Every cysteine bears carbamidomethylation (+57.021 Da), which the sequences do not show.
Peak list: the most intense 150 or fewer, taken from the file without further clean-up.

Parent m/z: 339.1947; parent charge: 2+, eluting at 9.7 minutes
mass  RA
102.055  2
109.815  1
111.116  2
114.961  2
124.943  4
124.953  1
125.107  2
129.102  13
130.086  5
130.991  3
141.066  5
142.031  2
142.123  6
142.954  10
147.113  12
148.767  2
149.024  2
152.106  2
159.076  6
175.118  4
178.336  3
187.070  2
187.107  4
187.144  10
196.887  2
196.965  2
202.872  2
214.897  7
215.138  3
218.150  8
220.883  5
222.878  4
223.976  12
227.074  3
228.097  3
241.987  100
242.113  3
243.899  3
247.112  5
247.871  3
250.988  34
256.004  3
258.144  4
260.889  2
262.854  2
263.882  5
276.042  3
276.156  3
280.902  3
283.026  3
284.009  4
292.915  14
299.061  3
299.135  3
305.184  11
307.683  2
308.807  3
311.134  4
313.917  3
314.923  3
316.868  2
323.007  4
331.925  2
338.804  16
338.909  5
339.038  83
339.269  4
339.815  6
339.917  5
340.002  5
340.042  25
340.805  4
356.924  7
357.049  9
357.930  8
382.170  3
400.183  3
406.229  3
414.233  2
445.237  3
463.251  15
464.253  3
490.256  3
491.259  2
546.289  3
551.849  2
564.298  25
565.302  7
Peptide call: ITGTSAK [99%]
Chemical formula: C28H52N8O11
Monoisotopic mass: 676.3756 Da
Precursor mass error: -1.0 ppm
Matched intensity: 19%
Organism: Vibrio cholerae
Neutral mass: 676.375 Da
Assigned peaks: 129.102 [y1-H2O], 130.086 [y1-NH3], 147.113 [y1], 187.144 [a2], 215.138 [b2], 218.150 [y2], 305.184 [y3], 406.229 [y4], 445.237 [y5-H2O], 463.251 [y5], 464.253 [y5 isotope], 546.289 [y6-H2O], 564.298 [y6], 565.302 [y6 isotope]

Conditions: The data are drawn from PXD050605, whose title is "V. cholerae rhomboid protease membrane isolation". Sample source (organism): Vibrio cholerae O1 biovar El Tor str. N16961. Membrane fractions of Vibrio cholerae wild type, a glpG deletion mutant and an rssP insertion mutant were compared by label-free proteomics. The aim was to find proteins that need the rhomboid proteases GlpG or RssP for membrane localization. Experimental condition: strain: N16961; material: membrane fraction; fraction: gel band 10. For digestion, trypsin was used. Note that the instrument was Orbitrap Fusion Lumos.